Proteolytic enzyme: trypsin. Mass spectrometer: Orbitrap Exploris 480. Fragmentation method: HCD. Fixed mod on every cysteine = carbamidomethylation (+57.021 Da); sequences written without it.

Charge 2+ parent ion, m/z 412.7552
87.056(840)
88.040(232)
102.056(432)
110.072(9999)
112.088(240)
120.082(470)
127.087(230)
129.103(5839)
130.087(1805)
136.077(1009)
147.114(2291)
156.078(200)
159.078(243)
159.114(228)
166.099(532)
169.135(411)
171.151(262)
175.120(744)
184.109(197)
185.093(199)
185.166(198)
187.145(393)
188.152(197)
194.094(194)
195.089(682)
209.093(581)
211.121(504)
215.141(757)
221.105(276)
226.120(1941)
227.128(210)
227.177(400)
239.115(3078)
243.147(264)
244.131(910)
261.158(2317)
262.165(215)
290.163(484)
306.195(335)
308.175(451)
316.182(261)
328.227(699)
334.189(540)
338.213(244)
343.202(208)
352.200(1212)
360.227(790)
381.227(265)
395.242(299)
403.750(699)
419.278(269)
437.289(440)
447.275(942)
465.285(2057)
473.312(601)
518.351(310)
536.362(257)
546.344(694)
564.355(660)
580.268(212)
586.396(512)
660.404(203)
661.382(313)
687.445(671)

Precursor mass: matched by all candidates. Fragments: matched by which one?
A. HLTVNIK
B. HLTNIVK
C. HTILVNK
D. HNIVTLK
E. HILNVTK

It is C, HTILVNK. b and y ions with a match: 4 for A, 5 for B, 10 for C, 2 for D and 2 for E.

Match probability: 90%
Also possible: HTLIVNK (5%)
Peaks accounted for (top candidate): 147.11 is y1, 261.16 is y2, 360.23 is y3, 473.31 is y4, 586.40 is y5, 687.45 is y6, 239.12 is b2, 352.20 is b3, 465.29 is b4, 564.36 is b5, 129.10 is y1-H2O, 130.09 is y1-NH3, 243.15 is y2-H2O, 244.13 is y2-NH3, 343.20 is y3-NH3, 221.11 is b2-H2O, 334.19 is b3-H2O, 447.28 is b4-H2O, 546.34 is b5-H2O, 211.12 is a2, 437.29 is a4, 536.36 is a5, 403.75 is p-H2O++, 187.15 is internal TI-CO, 215.14 is internal TI, 227.18 is internal IL, 328.23 is internal TIL, 87.06 is imm. N, 110.07 is imm. H